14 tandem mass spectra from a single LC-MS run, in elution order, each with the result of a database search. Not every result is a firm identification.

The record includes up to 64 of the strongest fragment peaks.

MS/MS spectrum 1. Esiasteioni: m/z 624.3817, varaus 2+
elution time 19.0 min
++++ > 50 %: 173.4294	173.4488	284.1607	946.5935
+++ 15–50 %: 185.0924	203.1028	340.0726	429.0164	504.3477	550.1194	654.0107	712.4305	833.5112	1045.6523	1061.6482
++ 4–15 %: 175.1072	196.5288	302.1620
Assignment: TTVLETVKTKK
Match confidence: high
Precursor error: -0.6 ppm
Protein's organism: Clostridioides difficile
Identified fragments: b3-H2O+ 284.1607, y8+ 946.5935, y7+ 833.5112, b2+ 203.1028, y4+ 504.3477, y9+ 1045.6523, b2-H2O+ 185.0924, a2+ 175.1072

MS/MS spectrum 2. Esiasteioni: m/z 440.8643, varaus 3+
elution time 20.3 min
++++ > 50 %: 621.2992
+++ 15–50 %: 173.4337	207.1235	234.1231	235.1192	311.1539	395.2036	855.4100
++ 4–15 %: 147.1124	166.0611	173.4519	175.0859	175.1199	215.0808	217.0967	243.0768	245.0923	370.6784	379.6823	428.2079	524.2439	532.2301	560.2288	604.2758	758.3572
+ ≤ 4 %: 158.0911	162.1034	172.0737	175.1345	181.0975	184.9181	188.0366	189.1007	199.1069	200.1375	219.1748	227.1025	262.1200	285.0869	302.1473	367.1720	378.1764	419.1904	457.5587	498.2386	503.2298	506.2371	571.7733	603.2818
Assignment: NFGM(+15.99)PHPEGYR
Match confidence: very high
Precursor error: -0.5 ppm
Protein's organism: Clostridioides difficile
Identified fragments: y5+ 621.2992, internal PH 235.1192, internal PH-CO 207.1235, y3+ 395.2036, y7+ 855.4100, a2+ 234.1231, y5++ 311.1539, y4+ 524.2439, y6++ 379.6823, y1+ 175.1199, y6+ 758.3572, y5-NH3+ 604.2758, y7++ 428.2079, b2-NH3+ 245.0923, y6-H2O++ 370.6784, y3-NH3+ 378.1764, y5-H2O+ 603.2818, internal PE 227.1025, y4-H2O+ 506.2371, b2+ 262.1200, internal PE-CO 199.1069, y5-H2O++ 302.1473, y1-NH3+ 158.0911

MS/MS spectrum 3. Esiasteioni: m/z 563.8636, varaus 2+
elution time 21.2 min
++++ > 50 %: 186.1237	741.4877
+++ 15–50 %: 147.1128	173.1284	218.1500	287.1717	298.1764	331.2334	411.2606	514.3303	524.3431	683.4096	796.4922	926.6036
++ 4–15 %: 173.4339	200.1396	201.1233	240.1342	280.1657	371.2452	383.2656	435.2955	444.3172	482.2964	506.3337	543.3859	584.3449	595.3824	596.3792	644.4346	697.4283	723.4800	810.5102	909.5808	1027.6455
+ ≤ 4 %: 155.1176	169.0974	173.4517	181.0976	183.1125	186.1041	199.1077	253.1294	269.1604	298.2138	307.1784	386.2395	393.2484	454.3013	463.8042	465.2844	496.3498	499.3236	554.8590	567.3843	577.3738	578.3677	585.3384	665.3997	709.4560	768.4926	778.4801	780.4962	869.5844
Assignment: VTGKPTVIIAK
Match confidence: very high
Precursor error: +0.4 ppm
Protein's organism: Clostridioides difficile
Identified fragments: y7+ 741.4877, internal GK 186.1237, internal PTVI 411.2606, y2+ 218.1500, b8+ 796.4922, internal PTV 298.1764, y9+ 926.6036, a2+ 173.1284, b7+ 683.4096, y3+ 331.2334, internal PTVII 524.3431, y1+ 147.1128, internal TGK 287.1717, y10++ 514.3303, b2+ 201.1233, internal PTV-H2O 280.1657, y4+ 444.3172, y7++ 371.2452, internal PTVIIA 595.3824, y8++ 435.2955, y10+ 1027.6455, b9+ 909.5808, y5+ 543.3859, b3-H2O+ 240.1342, b10-NH3++ 482.2964, y2-H2O+ 200.1396, y6+ 644.4346, y7-H2O+ 723.4800, b6+ 584.3449, b4+ 386.2395, internal PT 199.1077, b2-H2O+ 183.1125, y9++ 463.8042, internal PT-H2O 181.0976, b8-H2O+ 778.4801, y8+ 869.5844, b5-H2O+ 465.2844, a8+ 768.4926, parent-H2O++ 554.8590, b7-H2O+ 665.3997, internal TGK-H2O 269.1604, internal IIA 298.2138

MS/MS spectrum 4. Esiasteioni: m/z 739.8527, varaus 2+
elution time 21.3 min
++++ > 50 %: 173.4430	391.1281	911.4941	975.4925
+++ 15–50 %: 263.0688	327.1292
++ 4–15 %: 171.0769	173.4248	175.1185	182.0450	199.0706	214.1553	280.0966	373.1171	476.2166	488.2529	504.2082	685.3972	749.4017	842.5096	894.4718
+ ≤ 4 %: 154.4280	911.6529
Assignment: DM(+15.99)QIPEGIKM(+15.99)ER
Match confidence: high
Precursor error: +0.2 ppm
Protein's organism: Clostridioides difficile
Identified fragments: y8-CH4SO+ 911.4941, y8+ 975.4925, b3+ 391.1281, b2+ 263.0688, b3-CH4SO+ 327.1292, b3-H2O+ 373.1171, y8++ 488.2529, y6+ 749.4017, y6-CH4SO+ 685.3972, b4+ 504.2082, y1+ 175.1185, a4+ 476.2166, b2-CH4SO+ 199.0706

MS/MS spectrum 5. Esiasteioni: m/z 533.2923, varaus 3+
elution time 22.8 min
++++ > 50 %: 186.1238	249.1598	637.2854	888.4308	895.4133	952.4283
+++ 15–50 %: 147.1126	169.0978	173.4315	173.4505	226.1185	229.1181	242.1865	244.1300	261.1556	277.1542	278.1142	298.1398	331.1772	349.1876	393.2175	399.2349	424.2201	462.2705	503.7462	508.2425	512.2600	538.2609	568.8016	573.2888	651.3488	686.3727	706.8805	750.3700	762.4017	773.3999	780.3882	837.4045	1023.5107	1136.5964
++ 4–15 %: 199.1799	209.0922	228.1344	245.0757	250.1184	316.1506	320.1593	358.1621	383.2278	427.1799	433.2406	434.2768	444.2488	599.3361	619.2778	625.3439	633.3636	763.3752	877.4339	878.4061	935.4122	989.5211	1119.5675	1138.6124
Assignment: GKYILKDELNYNK
Match confidence: very high
Precursor error: +2.4 ppm
Protein's organism: Clostridioides difficile
Identified fragments: internal YI-CO 249.1598, b2+ 186.1238, y7+ 895.4133, internal YI 277.1542, y8+ 1023.5107, y9+ 1136.5964, y2+ 261.1556, y4+ 538.2609, y1+ 147.1126, b3+ 349.1876, y8++ 512.2600, y5+ 651.3488, y6+ 780.3882, b3-H2O+ 331.1772, y9++ 568.8016, y3+ 424.2201, internal LK 242.1865, y11++ 706.8805, y2-NH3+ 244.1300, b2-NH3+ 169.0978, internal NY 278.1142, b4+ 462.2705, y8-NH3++ 503.7462, internal DEL 358.1621, y10++ 625.3439, internal NY-CO 250.1184, y9-NH3+ 1119.5675, a4+ 434.2768, internal DE 245.0757
Apparently also in the isolation window: LNSIEDM(+15.99)VK (2+, m/z 532.77): b2+ 228.1344, y3+ 393.2175, y4+ 508.2425, y5+ 637.2854, y6+ 750.3700, y7+ 837.4045

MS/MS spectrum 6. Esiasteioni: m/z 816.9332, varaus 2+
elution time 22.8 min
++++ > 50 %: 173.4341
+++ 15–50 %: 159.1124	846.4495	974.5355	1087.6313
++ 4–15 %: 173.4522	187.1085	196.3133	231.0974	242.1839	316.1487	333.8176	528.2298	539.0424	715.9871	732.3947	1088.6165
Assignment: SVETELKNTGAQVTR
Match confidence: high
Precursor error: +2.4 ppm
Identified fragments: y8+ 846.4495, y9+ 974.5355, a2+ 159.1124, y10+ 1087.6313, y7+ 732.3947, b5-H2O+ 528.2298, b2+ 187.1085, internal ET 231.0974, b3+ 316.1487

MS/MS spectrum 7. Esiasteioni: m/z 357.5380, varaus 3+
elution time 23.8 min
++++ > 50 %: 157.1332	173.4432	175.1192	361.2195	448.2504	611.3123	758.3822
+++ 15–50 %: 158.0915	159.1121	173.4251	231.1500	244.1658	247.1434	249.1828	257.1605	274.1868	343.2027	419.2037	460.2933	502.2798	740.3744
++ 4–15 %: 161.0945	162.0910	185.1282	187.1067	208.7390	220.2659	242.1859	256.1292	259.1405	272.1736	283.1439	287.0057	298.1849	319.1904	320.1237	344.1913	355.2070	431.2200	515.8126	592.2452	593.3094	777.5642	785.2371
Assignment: ALKFYSSVR
Match confidence: very high
Precursor error: +0.1 ppm
Protein's organism: Clostridioides difficile
Identified fragments: y6+ 758.3822, y1+ 175.1192, y4+ 448.2504, y5+ 611.3123, a2+ 157.1332, y3+ 361.2195, y2+ 274.1868, internal SV-CO 159.1121, y1-NH3+ 158.0915, y2-NH3+ 257.1605, y6-H2O+ 740.3744, b4+ 460.2933, y4-NH3+ 431.2200, internal LK 242.1859, internal SV 187.1067, y3-NH3+ 344.1913, y5-H2O+ 593.3094, b2+ 185.1282

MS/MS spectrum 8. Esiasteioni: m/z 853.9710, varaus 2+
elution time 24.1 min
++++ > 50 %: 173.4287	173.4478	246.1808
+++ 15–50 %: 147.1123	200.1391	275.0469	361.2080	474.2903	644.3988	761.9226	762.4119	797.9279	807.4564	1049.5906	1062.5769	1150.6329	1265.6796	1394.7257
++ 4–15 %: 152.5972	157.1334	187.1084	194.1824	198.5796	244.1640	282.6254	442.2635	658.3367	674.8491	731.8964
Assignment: IAKEDTNKYGILDVK
Match confidence: very high
Precursor error: +1.4 ppm
Protein's organism: Clostridioides difficile
Identified fragments: y2+ 246.1808, y1+ 147.1123, y7+ 807.4564, y3+ 361.2080, internal AK 200.1391, y10+ 1150.6329, y6+ 644.3988, y12+ 1394.7257, y4+ 474.2903, y11+ 1265.6796, y13++ 761.9226, y9+ 1049.5906, b6+ 658.3367, b4+ 442.2635, a2+ 157.1334

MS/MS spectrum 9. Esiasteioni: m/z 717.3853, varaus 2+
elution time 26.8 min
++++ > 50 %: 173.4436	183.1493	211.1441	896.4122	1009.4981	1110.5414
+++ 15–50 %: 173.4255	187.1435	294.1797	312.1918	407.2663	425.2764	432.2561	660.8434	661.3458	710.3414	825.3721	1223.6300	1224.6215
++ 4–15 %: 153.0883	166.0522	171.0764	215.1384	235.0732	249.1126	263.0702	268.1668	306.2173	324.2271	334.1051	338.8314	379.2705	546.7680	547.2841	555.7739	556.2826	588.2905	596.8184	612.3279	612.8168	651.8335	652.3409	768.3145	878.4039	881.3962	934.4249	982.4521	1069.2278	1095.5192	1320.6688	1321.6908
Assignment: IPLTIADYDREK
Match confidence: very high
Precursor error: -0.1 ppm
Protein's organism: Clostridioides difficile
Identified fragments: y7+ 896.4122, y9+ 1110.5414, a2+ 183.1493, b2+ 211.1441, y8+ 1009.4981, y5+ 710.3414, internal PLT 312.1918, y6+ 825.3721, y11++ M+1 661.3458, y10+ 1223.6300, internal PLT-H2O 294.1797, y11++ 660.8434, y3+ 432.2561, b4+ 425.2764, b4-H2O+ 407.2663, internal LT-CO 187.1435, y11-H2O++ M+1 652.3409, internal LT 215.1384, y11-H2O++ 651.8335, y9++ 555.7739, b3-H2O+ 306.2173, y11+ 1320.6688, y4+ 547.2841, y9-H2O++ 546.7680, y7-H2O+ 878.4039, b3+ 324.2271

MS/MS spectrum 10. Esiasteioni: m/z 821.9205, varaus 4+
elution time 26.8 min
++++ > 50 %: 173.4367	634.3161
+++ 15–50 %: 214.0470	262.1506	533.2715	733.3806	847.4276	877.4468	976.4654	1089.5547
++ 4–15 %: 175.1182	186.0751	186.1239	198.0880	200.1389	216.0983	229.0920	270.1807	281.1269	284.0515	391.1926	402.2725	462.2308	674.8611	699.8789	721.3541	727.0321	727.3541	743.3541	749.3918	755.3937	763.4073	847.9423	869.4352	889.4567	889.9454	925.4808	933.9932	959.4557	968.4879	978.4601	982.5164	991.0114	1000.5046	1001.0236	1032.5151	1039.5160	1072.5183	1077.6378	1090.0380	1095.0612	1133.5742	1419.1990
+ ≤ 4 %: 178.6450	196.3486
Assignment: AKLGAQQNRLESTQNNLNNTLENVTAAESR
Match confidence: low
Could also be: AKLGAQQNRLESTQNNLNNTIENVTAAESR (low)
Leucine and isoleucine cannot be told apart here.
Identified fragments under the best match: y6+ 634.3161, y9+ 976.4654, y8+ 847.4276, y10+ 1089.5547, b16++ 877.4468, y5+ 533.2715, y7+ 733.3806, y2+ 262.1506, y4+ 462.2308, b17++ 933.9932, b2+ 200.1389, b14++ 763.4073, b18++ 991.0114, y9-NH3+ 959.4557, b19-NH3++ 1039.5160, y10-NH3+ 1072.5183, y1+ 175.1182, internal NT 216.0983, b20-NH3++ 1090.0380, b17-NH3++ 925.4808, internal NT-H2O 198.0880, y3+ 391.1926, internal NN 229.0920

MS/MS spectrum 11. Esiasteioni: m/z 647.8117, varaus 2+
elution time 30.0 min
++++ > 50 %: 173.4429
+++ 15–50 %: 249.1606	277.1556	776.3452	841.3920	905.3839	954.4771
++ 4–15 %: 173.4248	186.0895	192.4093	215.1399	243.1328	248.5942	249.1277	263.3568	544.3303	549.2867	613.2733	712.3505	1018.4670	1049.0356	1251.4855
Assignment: YLIEYGFM(+15.99)SR
Match confidence: high
Precursor error: +1.9 ppm
Protein's organism: Clostridioides difficile
Identified fragments: a2+ 249.1606, b2+ 277.1556, y7+ 905.3839, y6+ 776.3452, y5+ 613.2733, y8+ 1018.4670

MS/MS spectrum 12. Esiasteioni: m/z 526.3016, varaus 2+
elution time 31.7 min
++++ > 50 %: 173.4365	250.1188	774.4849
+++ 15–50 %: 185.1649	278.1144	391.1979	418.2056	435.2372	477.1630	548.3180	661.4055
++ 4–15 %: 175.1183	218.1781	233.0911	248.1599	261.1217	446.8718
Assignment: NYLLIPYR
Match confidence: very high
Precursor error: +2.3 ppm
Protein's organism: Clostridioides difficile
Identified fragments: y6+ 774.4849, a2+ 250.1188, y5+ 661.4055, y3+ 435.2372, b3+ 391.1979, y4+ 548.3180, y3-NH3+ 418.2056, b2+ 278.1144, y1+ 175.1183, internal PY 261.1217

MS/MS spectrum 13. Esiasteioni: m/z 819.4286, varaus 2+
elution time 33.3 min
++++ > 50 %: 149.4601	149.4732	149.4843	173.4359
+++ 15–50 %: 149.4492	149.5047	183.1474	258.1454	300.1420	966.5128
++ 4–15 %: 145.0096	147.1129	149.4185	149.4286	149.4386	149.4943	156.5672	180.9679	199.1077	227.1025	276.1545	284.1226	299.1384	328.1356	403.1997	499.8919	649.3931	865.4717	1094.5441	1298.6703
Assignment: LPEGFQTSEFLLEK
Match confidence: high
Precursor error: +4.8 ppm
Protein's organism: Clostridioides difficile
Identified fragments: y2-H2O+ 258.1454, y8+ 966.5128, a2+ 183.1474, y2+ 276.1545, y5+ 649.3931, y11+ 1298.6703, y1+ 147.1129, y7+ 865.4717

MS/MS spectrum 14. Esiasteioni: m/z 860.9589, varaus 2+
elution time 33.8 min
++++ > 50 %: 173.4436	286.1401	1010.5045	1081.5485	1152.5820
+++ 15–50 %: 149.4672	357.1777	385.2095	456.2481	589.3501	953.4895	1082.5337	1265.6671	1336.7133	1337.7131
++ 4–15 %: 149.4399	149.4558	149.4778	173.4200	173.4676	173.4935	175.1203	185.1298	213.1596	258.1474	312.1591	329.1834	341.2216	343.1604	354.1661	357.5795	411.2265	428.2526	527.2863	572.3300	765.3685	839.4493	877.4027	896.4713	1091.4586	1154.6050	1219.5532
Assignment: DGLVAIAAGGGSYPFVAR
Match confidence: very high
Precursor error: +5.1 ppm
Protein's organism: Clostridioides difficile
Identified fragments: y12+ 1152.5820, y11+ 1081.5485, y10+ 1010.5045, b3+ 286.1401, b5+ 456.2481, y9+ 953.4895, y13+ 1265.6671, y14+ M+1 1337.7131, y14+ 1336.7133, b4+ 385.2095, y5+ 589.3501, y1+ 175.1203, y8+ 896.4713, a5+ 428.2526, y7+ 839.4493, y5-NH3+ 572.3300, internal GLVA 341.2216, internal AI 185.1298, a3+ 258.1474, internal LV 213.1596

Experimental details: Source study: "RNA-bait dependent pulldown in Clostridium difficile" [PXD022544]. Sample organism: Clostridioides difficile 630. Sample details: strain: 630; material: cell lysate; extract: RNA-bait pull-down eluate (streptavidin beads). Cleavage enzyme: trypsin. How were the spectra acquired? On Orbitrap Fusion, using HCD.